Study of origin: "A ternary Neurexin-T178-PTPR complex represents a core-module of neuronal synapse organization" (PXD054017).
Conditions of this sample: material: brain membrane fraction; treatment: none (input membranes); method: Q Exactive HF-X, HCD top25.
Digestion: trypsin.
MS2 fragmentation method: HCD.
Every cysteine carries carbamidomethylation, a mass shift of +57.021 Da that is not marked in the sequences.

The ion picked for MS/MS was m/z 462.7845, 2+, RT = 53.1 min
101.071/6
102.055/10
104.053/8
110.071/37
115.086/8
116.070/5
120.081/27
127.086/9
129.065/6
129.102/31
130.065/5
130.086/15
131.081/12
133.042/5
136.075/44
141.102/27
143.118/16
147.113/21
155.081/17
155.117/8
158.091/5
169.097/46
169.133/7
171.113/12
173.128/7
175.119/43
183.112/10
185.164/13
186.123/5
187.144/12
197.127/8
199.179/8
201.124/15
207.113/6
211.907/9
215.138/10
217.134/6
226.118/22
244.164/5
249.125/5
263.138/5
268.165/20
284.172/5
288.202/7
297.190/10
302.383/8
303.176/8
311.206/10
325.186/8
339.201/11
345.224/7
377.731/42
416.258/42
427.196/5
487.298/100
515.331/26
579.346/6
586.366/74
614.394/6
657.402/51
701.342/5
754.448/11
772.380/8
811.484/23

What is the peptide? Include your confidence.
1. LGPAVAAAVR (0.99)

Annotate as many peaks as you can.
- internal GP-CO, 127.086
- internal PA-CO, 141.102
- a2, 143.118
- internal GP, 155.081
- y1-NH3, 158.091
- internal PA, 169.097
- b2, 171.113
- y1, 175.119
- internal GPA, 226.118
- b3, 268.165
- a4, 311.206
- internal GPAV, 325.186
- b4, 339.201
- y3, 345.224
- y8++, 377.731
- y4, 416.258
- y5, 487.298
- y6, 586.366
- y7, 657.402
- y8, 754.448
- y9, 811.484
Probably mixed in: KQEEVSAVVLQR (3+), giving y2 303.176, y4 515.331, y5 614.394, b6 701.342, b7 772.380